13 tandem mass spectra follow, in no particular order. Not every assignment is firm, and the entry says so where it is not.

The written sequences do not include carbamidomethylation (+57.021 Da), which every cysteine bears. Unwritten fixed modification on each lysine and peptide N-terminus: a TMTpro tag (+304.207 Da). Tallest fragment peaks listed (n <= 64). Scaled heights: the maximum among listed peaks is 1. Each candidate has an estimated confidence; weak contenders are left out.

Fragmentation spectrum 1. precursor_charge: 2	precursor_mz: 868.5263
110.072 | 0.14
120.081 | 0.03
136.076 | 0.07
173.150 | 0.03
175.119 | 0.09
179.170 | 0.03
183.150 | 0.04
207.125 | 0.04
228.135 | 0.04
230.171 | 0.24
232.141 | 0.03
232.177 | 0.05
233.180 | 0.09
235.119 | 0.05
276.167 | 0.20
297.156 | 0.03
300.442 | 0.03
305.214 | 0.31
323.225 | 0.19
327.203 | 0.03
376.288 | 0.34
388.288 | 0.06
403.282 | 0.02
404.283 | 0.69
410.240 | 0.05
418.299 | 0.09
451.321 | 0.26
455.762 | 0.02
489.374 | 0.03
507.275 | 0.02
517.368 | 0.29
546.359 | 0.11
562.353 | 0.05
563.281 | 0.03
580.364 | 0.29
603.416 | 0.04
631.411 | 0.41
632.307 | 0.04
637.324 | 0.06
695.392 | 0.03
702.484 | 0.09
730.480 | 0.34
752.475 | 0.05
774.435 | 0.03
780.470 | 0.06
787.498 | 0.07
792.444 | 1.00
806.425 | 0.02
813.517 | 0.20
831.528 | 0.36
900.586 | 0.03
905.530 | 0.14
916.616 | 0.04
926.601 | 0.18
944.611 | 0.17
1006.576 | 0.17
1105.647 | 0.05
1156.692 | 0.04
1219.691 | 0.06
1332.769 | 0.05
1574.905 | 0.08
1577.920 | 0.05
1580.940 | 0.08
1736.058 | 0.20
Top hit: VINVTLPDEK
Confidence in the match: very strong
PTMs: only the fixed ones | Elemental formula: C66[13C]14H136N14[15N]4O23 | Calculated monoisotopic mass: 1735.0377 Da | Precursor error: +0.2 ppm | Source protein: ATP-dependent RNA helicase DDX1 (DDX1, Q92499) | Observed mass: 1735.038 Da | Termini: one end was not made by the enzyme
Marked peaks: 228.135 -> internal IN; 305.214 -> tag ion; 327.203 -> internal INV; 376.288 -> a1+; 404.283 -> b1+; 451.321 -> y1+; 489.374 -> a2+; 517.368 -> b2+; 562.353 -> y2-H2O+; 580.364 -> y2+; 603.416 -> a3+; 631.411 -> b3+; 695.392 -> y3+; 702.484 -> a4+; 730.480 -> b4+; 774.435 -> y4-H2O+; 792.444 -> y4+; 813.517 -> b5-H2O+; 831.528 -> b5+; 905.530 -> y5+; 916.616 -> a6+; 926.601 -> b6-H2O+; 944.611 -> b6+; 1006.576 -> y6+; 1105.647 -> y7+; 1156.692 -> b8+; 1219.691 -> y8+; 1332.769 -> y9+; 1736.058 -> p+

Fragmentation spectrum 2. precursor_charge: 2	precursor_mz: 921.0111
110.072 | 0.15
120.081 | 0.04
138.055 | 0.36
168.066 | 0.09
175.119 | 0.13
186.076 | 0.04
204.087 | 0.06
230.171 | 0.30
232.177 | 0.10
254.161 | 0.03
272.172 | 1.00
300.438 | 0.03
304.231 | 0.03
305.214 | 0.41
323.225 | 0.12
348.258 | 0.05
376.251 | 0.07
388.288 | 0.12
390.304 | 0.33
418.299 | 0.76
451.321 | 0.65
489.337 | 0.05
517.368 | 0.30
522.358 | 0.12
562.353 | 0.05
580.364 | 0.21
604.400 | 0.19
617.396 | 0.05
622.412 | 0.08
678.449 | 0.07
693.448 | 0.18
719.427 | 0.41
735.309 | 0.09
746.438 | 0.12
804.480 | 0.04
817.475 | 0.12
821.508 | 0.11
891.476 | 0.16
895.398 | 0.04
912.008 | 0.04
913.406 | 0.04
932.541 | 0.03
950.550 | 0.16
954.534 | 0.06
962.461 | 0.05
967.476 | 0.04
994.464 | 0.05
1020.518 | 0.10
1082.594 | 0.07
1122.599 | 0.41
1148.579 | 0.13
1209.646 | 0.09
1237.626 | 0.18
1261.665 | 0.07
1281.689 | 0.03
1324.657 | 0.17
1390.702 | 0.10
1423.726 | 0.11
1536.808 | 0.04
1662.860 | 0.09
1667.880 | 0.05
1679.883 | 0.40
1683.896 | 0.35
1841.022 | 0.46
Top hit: IVSN[Deamidated]GDEQLEK
Confidence in the match: very strong
PTMs: deamidation on N4 | Elemental formula: C67[13C]14H135N15[15N]4O28 | Calculated monoisotopic mass: 1840.0075 Da | Precursor error: +0.1 ppm | Source protein: Rab GTPase-activating protein 1-like (RABGAP1L, Q5R372) | Observed mass: 1840.008 Da
Marked peaks: 305.214 -> tag ion; 390.304 -> a1+; 418.299 -> b1+; 451.321 -> y1+; 517.368 -> b2+; 562.353 -> y2-H2O+; 580.364 -> y2+; 604.400 -> b3+; 693.448 -> y3+; 719.427 -> b4+; 804.480 -> y4-NH3+; 821.508 -> y4+; 891.476 -> b6+; 912.008 -> p-H2O++; 932.541 -> y5-H2O+; 950.550 -> y5+; 1020.518 -> b7+; 1122.599 -> y7+; 1148.579 -> b8+; 1237.626 -> y8+; 1261.665 -> b9+; 1324.657 -> y9+; 1390.702 -> b10+; 1423.726 -> y10+; 1841.022 -> p+

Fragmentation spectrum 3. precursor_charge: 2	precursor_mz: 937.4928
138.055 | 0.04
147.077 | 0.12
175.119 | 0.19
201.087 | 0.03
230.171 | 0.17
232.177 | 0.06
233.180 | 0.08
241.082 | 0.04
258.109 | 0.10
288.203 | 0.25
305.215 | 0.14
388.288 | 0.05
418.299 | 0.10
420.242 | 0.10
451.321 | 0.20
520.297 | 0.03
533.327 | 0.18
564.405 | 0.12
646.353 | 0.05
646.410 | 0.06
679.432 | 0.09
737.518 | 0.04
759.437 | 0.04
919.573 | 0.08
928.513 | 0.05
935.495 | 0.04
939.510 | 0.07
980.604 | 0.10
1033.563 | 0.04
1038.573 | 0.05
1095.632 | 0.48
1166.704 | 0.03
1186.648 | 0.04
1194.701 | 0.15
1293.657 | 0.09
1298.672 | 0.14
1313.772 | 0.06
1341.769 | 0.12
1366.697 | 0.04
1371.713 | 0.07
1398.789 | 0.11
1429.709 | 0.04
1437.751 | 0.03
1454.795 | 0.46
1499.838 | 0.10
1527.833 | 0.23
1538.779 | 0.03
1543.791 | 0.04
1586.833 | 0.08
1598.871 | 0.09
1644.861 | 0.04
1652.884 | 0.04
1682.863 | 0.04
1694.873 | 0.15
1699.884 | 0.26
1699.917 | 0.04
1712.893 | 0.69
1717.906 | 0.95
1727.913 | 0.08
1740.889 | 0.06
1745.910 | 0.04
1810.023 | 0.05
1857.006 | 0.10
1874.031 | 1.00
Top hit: KQN[Deamidated]DVFGEAEQ
Confidence in the match: weak
Other candidates: KQ[Deamidated]NDVFGEAEQ (very weak)
Localization is not certain.
Source protein: Rab GDP dissociation inhibitor alpha (GDI1, P31150) | Observed mass: 1872.971 Da
Marked peaks for the first candidate: 147.077 -> y1+; 258.109 -> y2-H2O+; 305.215 -> tag ion; 737.518 -> b1+; 980.604 -> b3+; 1095.632 -> b4+; 1166.704 -> a5+; 1194.701 -> b5+; 1313.772 -> a6+; 1341.769 -> b6+; 1398.789 -> b7+; 1499.838 -> a8+; 1527.833 -> b8+; 1598.871 -> b9+; 1699.917 -> a10+; 1727.913 -> b10+

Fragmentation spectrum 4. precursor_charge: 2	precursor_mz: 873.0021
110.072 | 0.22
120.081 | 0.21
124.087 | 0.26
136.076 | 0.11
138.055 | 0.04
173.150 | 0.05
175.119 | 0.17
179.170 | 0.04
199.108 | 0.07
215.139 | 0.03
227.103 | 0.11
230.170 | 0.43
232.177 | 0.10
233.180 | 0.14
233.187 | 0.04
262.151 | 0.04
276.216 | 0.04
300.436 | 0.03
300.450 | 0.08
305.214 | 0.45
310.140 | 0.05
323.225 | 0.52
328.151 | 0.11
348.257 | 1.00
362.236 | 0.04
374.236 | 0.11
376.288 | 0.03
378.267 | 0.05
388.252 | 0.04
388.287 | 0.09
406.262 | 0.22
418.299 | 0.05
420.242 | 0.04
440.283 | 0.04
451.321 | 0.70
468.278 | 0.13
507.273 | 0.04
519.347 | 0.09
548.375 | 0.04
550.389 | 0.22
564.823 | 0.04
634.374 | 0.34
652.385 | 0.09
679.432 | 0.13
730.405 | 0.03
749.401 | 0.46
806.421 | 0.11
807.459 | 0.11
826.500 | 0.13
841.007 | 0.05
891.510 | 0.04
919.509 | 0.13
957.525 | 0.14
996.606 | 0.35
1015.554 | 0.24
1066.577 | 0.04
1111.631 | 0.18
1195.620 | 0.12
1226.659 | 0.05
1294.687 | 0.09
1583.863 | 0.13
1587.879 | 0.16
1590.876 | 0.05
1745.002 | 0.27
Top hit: TIDDGIFEVK
Confidence in the match: very strong
PTMs: only the fixed ones | Elemental formula: C67[13C]14H131N13[15N]4O24 | Calculated monoisotopic mass: 1743.9904 Da | Precursor error: -0.4 ppm | Observed mass: 1743.990 Da | Termini: one end was not made by the enzyme
Marked peaks: 120.081 -> F immonium; 305.214 -> tag ion; 378.267 -> a1+; 406.262 -> b1+; 451.321 -> y1+; 519.347 -> b2+; 550.389 -> y2+; 634.374 -> b3+; 679.432 -> y3+; 749.401 -> b4+; 806.421 -> b5+; 826.500 -> y4+; 891.510 -> a6+; 919.509 -> b6+; 996.606 -> y6+; 1066.577 -> b7+; 1111.631 -> y7+; 1195.620 -> b8+; 1226.659 -> y8+; 1294.687 -> b9+; 1745.002 -> p+

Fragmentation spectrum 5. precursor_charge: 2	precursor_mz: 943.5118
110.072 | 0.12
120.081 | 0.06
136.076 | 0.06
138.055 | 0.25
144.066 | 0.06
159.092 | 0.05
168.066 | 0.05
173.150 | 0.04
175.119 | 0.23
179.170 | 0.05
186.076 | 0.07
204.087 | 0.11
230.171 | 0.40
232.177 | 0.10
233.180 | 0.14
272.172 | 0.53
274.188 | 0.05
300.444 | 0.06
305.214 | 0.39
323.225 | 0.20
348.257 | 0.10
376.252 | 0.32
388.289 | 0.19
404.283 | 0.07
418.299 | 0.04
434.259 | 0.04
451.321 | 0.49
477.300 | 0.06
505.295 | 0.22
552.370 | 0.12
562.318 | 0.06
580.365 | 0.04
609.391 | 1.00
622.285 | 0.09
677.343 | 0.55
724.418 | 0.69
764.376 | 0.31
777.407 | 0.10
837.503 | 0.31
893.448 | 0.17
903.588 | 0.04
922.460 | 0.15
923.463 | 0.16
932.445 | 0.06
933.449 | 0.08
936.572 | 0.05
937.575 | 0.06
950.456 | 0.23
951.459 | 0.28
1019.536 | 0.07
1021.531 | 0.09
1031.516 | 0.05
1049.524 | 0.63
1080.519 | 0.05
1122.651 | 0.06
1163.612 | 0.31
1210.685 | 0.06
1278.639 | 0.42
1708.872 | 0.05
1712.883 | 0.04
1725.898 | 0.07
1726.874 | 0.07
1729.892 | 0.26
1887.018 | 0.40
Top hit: AEGDSWVLN[Deamidated]GTK
Confidence in the match: very strong
PTMs: deamidation on N9 | Elemental formula: C71[13C]14H134N16[15N]4O27 | Calculated monoisotopic mass: 1885.0078 Da | Precursor error: +0.6 ppm | Source protein: Short-chain specific acyl-CoA dehydrogenase, mitochondrial (ACADS, P16219) | Observed mass: 1885.009 Da
Marked peaks: 159.092 -> W immonium; 305.214 -> tag ion; 348.257 -> a1+; 376.252 -> b1+; 451.321 -> y1+; 477.300 -> a2+; 505.295 -> b2+; 552.370 -> y2+; 562.318 -> b3+; 609.391 -> y3+; 677.343 -> b4+; 724.418 -> y4+; 764.376 -> b5+; 837.503 -> y5+; 922.460 -> a6+; 923.463 -> a6+ iso1; 932.445 -> b6-H2O+; 936.572 -> y6+; 950.456 -> b6+; 951.459 -> b6+ iso1; 1021.531 -> a7+; 1031.516 -> b7-H2O+; 1049.524 -> b7+; 1122.651 -> y7+

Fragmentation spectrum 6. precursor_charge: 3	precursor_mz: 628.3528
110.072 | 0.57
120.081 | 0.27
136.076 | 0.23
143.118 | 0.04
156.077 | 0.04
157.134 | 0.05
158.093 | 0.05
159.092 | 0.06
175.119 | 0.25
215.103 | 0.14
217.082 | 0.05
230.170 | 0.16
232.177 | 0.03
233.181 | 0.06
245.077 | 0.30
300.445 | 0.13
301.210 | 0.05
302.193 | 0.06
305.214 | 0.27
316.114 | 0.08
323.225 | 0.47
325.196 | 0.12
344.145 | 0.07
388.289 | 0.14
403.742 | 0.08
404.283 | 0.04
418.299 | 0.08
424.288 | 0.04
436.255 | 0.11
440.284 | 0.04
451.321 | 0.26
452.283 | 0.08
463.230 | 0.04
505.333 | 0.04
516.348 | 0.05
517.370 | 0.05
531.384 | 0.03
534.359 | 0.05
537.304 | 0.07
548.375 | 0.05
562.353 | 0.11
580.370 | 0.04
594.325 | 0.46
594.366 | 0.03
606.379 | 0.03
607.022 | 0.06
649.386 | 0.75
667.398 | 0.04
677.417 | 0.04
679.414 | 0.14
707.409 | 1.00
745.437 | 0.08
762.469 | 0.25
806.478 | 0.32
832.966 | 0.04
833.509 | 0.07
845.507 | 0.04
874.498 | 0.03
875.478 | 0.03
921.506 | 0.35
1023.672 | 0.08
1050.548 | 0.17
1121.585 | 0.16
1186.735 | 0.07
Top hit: MTGLVDEAIDT[Dehydrated]K
Confidence in the match: moderate
Other candidates: MTGLVDEAID[Dehydrated]TK (very weak)
Localization is not certain.
Source protein: Vinculin (VCL, P18206) | Observed mass: 1882.037 Da
Marked peaks for the first candidate: 215.103 -> internal VD; 217.082 -> internal DE-CO; 245.077 -> internal DE; 305.214 -> tag ion; 316.114 -> internal DEA; 325.196 -> y3++; 344.145 -> internal VDE; 436.255 -> b1+; 451.321 -> y1+; 516.348 -> y2-H2O+; 534.359 -> y2+; 537.304 -> b2+; 594.325 -> b3+; 649.386 -> y3+; 679.414 -> a4+; 707.409 -> b4+; 745.437 -> y4-NH3+; 762.469 -> y4+; 806.478 -> b5+; 833.509 -> y5+; 921.506 -> b6+; 1050.548 -> b7+; 1121.585 -> b8+

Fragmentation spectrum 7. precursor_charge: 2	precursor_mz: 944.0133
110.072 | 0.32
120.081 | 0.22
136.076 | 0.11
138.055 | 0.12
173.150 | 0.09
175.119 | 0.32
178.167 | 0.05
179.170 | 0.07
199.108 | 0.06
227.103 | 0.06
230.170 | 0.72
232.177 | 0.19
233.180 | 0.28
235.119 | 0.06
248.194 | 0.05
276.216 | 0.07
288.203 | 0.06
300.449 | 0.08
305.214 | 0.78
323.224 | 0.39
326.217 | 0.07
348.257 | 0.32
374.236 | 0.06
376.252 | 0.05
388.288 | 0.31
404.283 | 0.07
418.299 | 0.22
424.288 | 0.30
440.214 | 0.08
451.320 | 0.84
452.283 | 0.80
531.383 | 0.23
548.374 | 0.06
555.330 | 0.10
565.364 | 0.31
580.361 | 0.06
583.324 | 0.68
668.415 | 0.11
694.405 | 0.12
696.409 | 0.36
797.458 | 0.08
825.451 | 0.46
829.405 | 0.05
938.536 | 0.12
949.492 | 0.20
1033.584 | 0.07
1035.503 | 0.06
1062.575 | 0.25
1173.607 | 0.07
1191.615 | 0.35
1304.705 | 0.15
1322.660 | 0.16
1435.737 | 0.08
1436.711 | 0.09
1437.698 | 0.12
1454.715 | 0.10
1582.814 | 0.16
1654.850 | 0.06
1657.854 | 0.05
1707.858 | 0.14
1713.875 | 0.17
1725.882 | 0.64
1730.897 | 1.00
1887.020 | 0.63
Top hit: FMIELD[Dehydrated]GTENK
Confidence in the match: weak
Other candidates: FMIELDGT[Dehydrated]ENK (very weak)
Localization is not certain.
Source protein: Beta-enolase (ENO3, P13929) | Observed mass: 1886.012 Da
Marked peaks for the first candidate: 120.081 -> F immonium; 305.214 -> tag ion; 424.288 -> a1+; 451.320 -> y1+; 452.283 -> b1+; 555.330 -> a2+; 565.364 -> y2+; 583.324 -> b2+; 668.415 -> a3+; 694.405 -> y3+; 696.409 -> b3+; 797.458 -> a4+; 825.451 -> b4+; 938.536 -> b5+; 949.492 -> y6+; 1062.575 -> y7+; 1173.607 -> y8-H2O+; 1191.615 -> y8+; 1304.705 -> y9+; 1322.660 -> b9+; 1435.737 -> y10+; 1436.711 -> b10+; 1887.020 -> p+

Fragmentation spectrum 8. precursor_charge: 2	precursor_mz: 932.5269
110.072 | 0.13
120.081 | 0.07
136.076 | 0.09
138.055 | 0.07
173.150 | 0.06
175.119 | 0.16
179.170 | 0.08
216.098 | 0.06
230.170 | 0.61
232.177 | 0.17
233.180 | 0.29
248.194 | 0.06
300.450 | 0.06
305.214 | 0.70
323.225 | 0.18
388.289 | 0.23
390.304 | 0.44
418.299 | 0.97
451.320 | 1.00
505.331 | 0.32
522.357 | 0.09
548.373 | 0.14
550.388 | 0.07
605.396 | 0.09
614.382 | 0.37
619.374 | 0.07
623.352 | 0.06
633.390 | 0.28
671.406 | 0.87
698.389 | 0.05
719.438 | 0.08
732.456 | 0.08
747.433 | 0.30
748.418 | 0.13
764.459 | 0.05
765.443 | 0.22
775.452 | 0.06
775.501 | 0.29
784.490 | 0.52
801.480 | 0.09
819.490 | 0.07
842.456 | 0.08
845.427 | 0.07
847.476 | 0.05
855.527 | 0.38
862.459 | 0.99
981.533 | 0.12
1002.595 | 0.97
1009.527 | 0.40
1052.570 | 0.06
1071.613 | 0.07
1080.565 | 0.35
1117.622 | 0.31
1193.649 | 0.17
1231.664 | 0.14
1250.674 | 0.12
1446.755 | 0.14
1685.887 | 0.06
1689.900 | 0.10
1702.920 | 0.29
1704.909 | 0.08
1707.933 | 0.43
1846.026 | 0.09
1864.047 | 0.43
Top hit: LSQNN[Deamidated]FALGYK
Confidence in the match: very strong
PTMs: deamidation on N5 | Elemental formula: C73[13C]14H136N16[15N]4O24 | Calculated monoisotopic mass: 1863.0387 Da | Precursor error: +0.3 ppm | Source protein: Non-selective voltage-gated ion channel VDAC3 (VDAC3, Q9Y277) | Observed mass: 1863.039 Da
Marked peaks: 120.081 -> F immonium; 136.076 -> Y immonium; 216.098 -> internal SQ; 305.214 -> tag ion; 390.304 -> a1+; 418.299 -> b1+; 451.320 -> y1+; 505.331 -> b2+; 605.396 -> a3+; 614.382 -> y2+; 633.390 -> b3+; 671.406 -> y3+; 719.438 -> a4+; 747.433 -> b4+; 784.490 -> y4+; 845.427 -> b5-NH3+; 855.527 -> y5+; 862.459 -> b5+; 981.533 -> a6+; 1002.595 -> y6+; 1009.527 -> b6+; 1052.570 -> a7+; 1080.565 -> b7+; 1117.622 -> y7+; 1193.649 -> b8+; 1231.664 -> y8+; 1250.674 -> b9+; 1446.755 -> y10+; 1864.047 -> p+

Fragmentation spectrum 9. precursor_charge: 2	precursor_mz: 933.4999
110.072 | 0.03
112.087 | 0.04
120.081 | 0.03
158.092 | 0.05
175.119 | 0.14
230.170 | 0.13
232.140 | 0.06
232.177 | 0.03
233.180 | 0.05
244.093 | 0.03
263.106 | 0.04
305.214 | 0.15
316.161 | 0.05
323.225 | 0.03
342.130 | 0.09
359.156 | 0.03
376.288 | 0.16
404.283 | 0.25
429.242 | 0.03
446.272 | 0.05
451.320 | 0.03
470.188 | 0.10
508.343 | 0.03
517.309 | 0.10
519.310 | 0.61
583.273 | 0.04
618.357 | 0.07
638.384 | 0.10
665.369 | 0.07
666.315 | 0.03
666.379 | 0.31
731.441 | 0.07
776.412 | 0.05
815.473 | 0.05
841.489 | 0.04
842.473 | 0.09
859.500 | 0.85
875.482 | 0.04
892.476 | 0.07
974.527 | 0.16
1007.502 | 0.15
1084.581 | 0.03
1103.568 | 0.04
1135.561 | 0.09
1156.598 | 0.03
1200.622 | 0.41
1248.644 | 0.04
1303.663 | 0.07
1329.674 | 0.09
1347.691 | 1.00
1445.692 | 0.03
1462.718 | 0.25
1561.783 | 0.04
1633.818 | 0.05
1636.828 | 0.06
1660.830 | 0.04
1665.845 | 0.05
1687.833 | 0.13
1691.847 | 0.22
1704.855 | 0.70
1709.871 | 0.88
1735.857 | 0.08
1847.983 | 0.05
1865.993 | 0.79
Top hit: VDFPQ[Deamidated]DQLTALTGR
Confidence in the match: very strong
PTMs: deamidation on Q5 | Elemental formula: C76[13C]7H133N19[15N]2O27 | Calculated monoisotopic mass: 1864.9855 Da | Precursor error: -0.2 ppm | Source protein: Malate dehydrogenase, mitochondrial (MDH2, P40926) | Observed mass: 1864.985 Da
Marked peaks: 112.087 -> R-NH3 immonium; 120.081 -> F immonium; 158.092 -> y1-NH3+; 175.119 -> y1+; 232.140 -> y2+; 244.093 -> internal DQ; 305.214 -> tag ion; 316.161 -> y3-NH3+; 342.130 -> internal PQ[Deamidated]D; 376.288 -> a1+; 404.283 -> b1+; 429.242 -> y4-NH3+; 446.272 -> y4+; 470.188 -> internal PQ[Deamidated]DQ; 517.309 -> y5+; 519.310 -> b2+; 583.273 -> internal PQ[Deamidated]DQL; 618.357 -> y6+; 638.384 -> a3+; 666.379 -> b3+; 731.441 -> y7+; 841.489 -> y8-H2O+; 842.473 -> y8-NH3+; 859.500 -> y8+; 892.476 -> b5+; 974.527 -> y9+; 1007.502 -> b6+; 1103.568 -> y10+; 1135.561 -> b7+; 1200.622 -> y11+; 1248.644 -> b8+; 1329.674 -> y12-H2O+; 1347.691 -> y12+; 1445.692 -> y13-NH3+; 1462.718 -> y13+; 1865.993 -> p+

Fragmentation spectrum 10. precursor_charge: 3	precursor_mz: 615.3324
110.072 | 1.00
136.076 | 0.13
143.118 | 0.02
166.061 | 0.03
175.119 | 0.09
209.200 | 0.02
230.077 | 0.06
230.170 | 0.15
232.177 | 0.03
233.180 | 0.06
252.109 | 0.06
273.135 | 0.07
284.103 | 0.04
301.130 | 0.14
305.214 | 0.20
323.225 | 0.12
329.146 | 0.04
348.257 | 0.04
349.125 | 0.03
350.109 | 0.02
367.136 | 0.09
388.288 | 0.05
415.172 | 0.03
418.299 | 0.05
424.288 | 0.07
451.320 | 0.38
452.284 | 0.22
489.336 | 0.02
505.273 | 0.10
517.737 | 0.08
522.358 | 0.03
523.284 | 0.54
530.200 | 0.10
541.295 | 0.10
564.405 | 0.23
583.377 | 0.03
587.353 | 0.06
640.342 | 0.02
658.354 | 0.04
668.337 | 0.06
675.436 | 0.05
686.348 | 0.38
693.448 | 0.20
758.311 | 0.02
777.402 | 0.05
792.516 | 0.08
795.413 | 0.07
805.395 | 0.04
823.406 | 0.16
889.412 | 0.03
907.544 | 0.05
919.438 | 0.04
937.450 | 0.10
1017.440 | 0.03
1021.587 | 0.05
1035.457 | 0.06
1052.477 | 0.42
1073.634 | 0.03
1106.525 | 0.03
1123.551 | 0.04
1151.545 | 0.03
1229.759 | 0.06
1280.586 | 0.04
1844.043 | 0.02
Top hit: W[Dioxidation]YHNDVELK
Confidence in the match: strong
PTMs: dioxidation on W1 | Elemental formula: C72[13C]14H128N16[15N]4O24 | Calculated monoisotopic mass: 1842.9761 Da | Precursor error: -0.4 ppm | Source protein: Titin (TTN, Q8WZ42) | Observed mass: 1842.975 Da
Marked peaks: 110.072 -> H immonium; 136.076 -> Y immonium; 230.077 -> internal ND; 252.109 -> internal HN; 273.135 -> internal YH-CO; 301.130 -> internal YH; 305.214 -> tag ion; 329.146 -> internal NDV; 367.136 -> internal HND; 415.172 -> internal YHN; 451.320 -> y1+; 517.737 -> b5-H2O++; 523.284 -> b1+; 530.200 -> internal YHND; 564.405 -> y2+; 658.354 -> a2+; 668.337 -> b2-H2O+; 675.436 -> y3-H2O+; 686.348 -> b2+; 693.448 -> y3+; 792.516 -> y4+; 795.413 -> a3+; 805.395 -> b3-H2O+; 823.406 -> b3+; 907.544 -> y5+; 919.438 -> b4-H2O+; 937.450 -> b4+; 1021.587 -> y6+; 1035.457 -> b5-NH3+; 1052.477 -> b5+; 1123.551 -> a6+; 1151.545 -> b6+; 1280.586 -> b7+

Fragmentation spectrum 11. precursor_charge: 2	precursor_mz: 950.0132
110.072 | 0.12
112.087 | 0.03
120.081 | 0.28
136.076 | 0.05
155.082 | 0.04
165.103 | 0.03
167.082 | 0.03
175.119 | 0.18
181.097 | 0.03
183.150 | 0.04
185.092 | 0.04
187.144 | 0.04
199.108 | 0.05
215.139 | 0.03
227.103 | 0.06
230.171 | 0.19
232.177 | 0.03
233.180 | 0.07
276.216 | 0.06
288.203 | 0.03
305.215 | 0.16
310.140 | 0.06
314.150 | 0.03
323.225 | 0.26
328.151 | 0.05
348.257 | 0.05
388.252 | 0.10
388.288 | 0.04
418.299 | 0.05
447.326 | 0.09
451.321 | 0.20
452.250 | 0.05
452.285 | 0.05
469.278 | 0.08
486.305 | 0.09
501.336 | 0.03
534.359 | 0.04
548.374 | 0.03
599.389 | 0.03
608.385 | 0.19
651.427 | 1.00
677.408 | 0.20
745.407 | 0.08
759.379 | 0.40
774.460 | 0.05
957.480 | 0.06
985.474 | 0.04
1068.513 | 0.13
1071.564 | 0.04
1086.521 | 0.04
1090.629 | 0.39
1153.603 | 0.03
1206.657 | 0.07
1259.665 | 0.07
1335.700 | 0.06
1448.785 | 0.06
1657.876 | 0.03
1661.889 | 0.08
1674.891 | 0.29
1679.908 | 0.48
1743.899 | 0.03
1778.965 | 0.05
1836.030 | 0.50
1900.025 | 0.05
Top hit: M[Oxidation]IEN[Deamidated]GSLSFLPTLR
Confidence in the match: moderate
Observed mass: 1898.012 Da
Marked peaks: 112.087 -> R-NH3 immonium; 120.081 -> F immonium; 175.119 -> y1+; 288.203 -> y2+; 305.215 -> tag ion; 452.250 -> b1+; 469.278 -> y4-NH3+; 486.305 -> y4+; 501.336 -> b2-CH4SO+; 599.389 -> y5+; 745.407 -> b4-CH4SO+; 1090.629 -> y10+

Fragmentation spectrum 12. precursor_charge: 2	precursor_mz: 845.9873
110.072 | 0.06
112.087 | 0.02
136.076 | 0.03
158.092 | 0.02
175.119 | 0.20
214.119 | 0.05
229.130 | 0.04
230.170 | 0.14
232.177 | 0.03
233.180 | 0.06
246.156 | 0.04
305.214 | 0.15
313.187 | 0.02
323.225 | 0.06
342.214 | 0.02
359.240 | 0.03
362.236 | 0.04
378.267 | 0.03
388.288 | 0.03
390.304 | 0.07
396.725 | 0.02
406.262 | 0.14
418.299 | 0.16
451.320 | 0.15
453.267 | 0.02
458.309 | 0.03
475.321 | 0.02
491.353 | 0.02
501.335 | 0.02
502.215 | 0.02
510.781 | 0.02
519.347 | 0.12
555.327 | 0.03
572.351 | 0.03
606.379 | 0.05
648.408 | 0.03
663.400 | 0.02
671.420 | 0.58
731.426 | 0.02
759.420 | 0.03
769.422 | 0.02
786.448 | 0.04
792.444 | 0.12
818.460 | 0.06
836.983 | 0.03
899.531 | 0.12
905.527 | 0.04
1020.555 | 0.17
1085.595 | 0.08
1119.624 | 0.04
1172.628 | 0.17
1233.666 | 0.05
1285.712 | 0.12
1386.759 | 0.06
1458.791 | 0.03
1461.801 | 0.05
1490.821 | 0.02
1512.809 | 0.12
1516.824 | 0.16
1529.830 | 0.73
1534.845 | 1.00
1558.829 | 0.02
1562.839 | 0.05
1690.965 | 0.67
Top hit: TISGEIDVNVIAR
Confidence in the match: very strong
PTMs: only the fixed ones | Elemental formula: C67[13C]7H128N18[15N]2O24 | Calculated monoisotopic mass: 1689.9586 Da | Precursor error: +0.9 ppm | Source protein: Titin (TTN, Q8WZ42) | Observed mass: 1689.960 Da
Marked peaks: 112.087 -> R-NH3 immonium; 158.092 -> y1-NH3+; 175.119 -> y1+; 229.130 -> y2-NH3+; 246.156 -> y2+; 305.214 -> tag ion; 313.187 -> internal VNV; 342.214 -> y3-NH3+; 359.240 -> y3+; 378.267 -> a1+; 406.262 -> b1+; 458.309 -> y4+; 491.353 -> a2+; 501.335 -> b2-H2O+; 519.347 -> b2+; 555.327 -> y5-NH3+; 572.351 -> y5+; 606.379 -> b3+; 663.400 -> b4+; 671.420 -> y6+; 769.422 -> y7-NH3+; 786.448 -> y7+; 792.444 -> b5+; 836.983 -> p-H2O++; 899.531 -> y8+; 905.527 -> b6+; 1020.555 -> b7+; 1085.595 -> y10+; 1119.624 -> b8+; 1172.628 -> y11+; 1233.666 -> b9+; 1285.712 -> y12+; 1690.965 -> p+

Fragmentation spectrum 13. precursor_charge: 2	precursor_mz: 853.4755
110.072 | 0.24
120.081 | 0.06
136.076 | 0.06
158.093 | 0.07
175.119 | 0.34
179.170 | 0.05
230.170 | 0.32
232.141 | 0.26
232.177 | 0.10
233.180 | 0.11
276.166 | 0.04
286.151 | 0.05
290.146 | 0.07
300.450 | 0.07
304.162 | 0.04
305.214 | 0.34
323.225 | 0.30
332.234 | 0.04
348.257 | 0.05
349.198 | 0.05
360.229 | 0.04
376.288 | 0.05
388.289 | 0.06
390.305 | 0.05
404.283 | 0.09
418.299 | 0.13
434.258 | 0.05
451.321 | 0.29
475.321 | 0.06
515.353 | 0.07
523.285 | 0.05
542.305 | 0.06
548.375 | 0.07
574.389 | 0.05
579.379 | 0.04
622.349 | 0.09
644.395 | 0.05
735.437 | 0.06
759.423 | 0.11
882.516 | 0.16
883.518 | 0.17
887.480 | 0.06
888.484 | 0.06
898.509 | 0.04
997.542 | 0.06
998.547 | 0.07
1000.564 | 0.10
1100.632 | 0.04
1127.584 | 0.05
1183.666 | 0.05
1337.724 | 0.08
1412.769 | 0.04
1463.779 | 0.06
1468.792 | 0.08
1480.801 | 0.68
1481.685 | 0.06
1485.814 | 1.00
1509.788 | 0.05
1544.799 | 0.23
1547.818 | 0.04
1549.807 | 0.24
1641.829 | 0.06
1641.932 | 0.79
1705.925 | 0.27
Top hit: W[Dioxidation]VIYNDQK
Confidence in the match: weak
Observed mass: 1704.936 Da
Marked peaks: 136.076 -> Y immonium; 305.214 -> tag ion; 451.321 -> y1+; 523.285 -> b1+; 579.379 -> y2+; 622.349 -> b2+; 735.437 -> b3+; 898.509 -> b4+; 1183.666 -> y7+

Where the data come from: Sample from Homo sapiens. The protein sample was treated with trypsin for digestion. The spectra were recorded on Q Exactive HF-X. Note that fragments of known charge are reported as if singly charged.